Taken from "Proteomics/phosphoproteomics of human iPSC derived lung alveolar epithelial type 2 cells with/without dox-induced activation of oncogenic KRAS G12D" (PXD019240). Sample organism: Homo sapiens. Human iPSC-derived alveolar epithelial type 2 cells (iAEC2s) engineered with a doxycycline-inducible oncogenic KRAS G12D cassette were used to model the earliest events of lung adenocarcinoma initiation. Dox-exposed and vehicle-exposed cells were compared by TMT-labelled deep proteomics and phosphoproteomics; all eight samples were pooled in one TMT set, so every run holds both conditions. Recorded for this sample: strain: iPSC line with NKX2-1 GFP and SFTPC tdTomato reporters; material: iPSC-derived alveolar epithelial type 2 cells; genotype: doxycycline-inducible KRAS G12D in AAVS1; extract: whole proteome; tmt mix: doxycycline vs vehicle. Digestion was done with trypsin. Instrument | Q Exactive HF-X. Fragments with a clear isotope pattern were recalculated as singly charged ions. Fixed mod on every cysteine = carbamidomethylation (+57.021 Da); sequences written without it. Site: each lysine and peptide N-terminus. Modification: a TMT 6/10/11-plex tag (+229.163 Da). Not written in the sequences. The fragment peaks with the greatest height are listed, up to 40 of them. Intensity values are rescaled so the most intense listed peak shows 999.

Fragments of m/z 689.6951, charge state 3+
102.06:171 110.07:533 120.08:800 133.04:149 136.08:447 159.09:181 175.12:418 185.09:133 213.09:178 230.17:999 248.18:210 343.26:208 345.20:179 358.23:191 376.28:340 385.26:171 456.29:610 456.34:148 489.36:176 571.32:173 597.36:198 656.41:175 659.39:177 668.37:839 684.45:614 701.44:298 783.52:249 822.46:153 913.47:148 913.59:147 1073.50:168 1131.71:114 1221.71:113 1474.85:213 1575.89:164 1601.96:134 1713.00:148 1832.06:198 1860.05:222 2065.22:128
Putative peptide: LILDVFCGSQM[Oxidation]HFVR (0.90)
Formula: C90[13C]4H148N23[15N]O24S2
Theoretical neutral mass: 2066.0644 Da
Precursor error: -0.5 ppm
Share of listed intensity explained: 40%
Bond coverage: 5 of 14
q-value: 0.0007
Neutral mass: 2066.063 Da
What each peak is:
- imm. H, 110.07
- imm. F, 120.08
- imm. C(cam), 133.04
- y1, 175.12
- tag ion, 230.17
- b1, 343.26
- b2, 456.34
- b4, 684.45
- b5, 783.52
- y8-CH4SO, 913.47
- y9-CH4SO, 1073.50